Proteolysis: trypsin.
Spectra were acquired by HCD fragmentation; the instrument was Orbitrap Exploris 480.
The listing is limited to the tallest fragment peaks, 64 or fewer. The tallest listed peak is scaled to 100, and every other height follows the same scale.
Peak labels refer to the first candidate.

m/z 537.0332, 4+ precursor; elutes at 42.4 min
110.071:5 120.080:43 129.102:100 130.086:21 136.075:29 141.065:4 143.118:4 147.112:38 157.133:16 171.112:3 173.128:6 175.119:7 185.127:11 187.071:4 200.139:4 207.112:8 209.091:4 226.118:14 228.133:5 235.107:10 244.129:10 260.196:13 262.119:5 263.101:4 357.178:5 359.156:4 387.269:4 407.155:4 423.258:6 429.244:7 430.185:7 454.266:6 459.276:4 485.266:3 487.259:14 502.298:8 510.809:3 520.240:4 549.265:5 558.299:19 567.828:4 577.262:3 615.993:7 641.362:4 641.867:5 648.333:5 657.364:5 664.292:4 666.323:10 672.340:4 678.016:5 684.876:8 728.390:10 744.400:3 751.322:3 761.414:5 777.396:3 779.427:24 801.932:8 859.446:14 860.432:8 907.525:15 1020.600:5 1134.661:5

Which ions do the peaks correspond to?
y1 (147.112), y2 (260.196), y3 (423.258), y6 (779.427), y7 (907.525), y7^2+ (454.266), y8 (1020.600), y8^2+ (510.809), y9 (1134.661), y9^2+ (567.828), y10^2+ (641.362), y11^2+ (684.876), y12^2+ (728.390), y13^2+ (801.932), y14^2+ (859.446), y15^3+ (615.993), y17^3+ (678.016), b2 (185.127), y1-H2O (129.102), y1-NH3 (130.086), y5-H2O (648.333), y6-H2O (761.414), y8-NH3^2+ (502.298), b6-H2O (672.340), a2 (157.133), internal AD (187.071), internal NL-CO (200.139), internal FS-CO (207.112), internal NL (228.133), internal FS (235.107), internal DK (244.129), internal FN (262.119), internal DF (263.101), internal LNE (357.178), internal DKD (359.156), internal NEY (407.155), internal LNEY (520.240), Imm-F (120.080), Imm-Y (136.075), y10^2+ M+1 (641.867)

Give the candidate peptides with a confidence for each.
IADKDFSSFNLKLNEYIK
ID confidence: confident, 99%
Alternatives: none in contention

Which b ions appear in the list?
b2.